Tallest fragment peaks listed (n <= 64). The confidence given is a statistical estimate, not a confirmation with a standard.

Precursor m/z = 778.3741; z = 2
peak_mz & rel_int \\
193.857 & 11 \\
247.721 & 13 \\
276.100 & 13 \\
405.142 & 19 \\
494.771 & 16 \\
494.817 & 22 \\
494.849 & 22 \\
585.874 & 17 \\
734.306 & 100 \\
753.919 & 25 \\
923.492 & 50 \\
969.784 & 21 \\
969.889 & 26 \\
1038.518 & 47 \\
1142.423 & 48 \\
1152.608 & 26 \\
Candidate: M(+15.99)QELDGTANKTFGK (prob. 90%)
Modifications: oxidation on M1
Share of listed intensity explained: 27%
Backbone bonds with an ion: 4 of 13
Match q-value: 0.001
From protein: phosphopyruvate hydratase (SS50377_18523, V6LEX0)
Protein positions: 93-106
Taxon: Spironucleus salmonicida
Precursor neutral mass: 1554.734 Da
Labelled peaks: 923.492 [y9+], 1038.518 [y10+], 405.142 [b3+], 276.100 [b2+]

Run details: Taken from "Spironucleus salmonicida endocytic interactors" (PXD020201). The analysed material came from Spironucleus salmonicida. The sample: extract: native anti-HA co-immunoprecipitation eluate. Digestion was done with trypsin. Acquisition instrument: Orbitrap Fusion Lumos.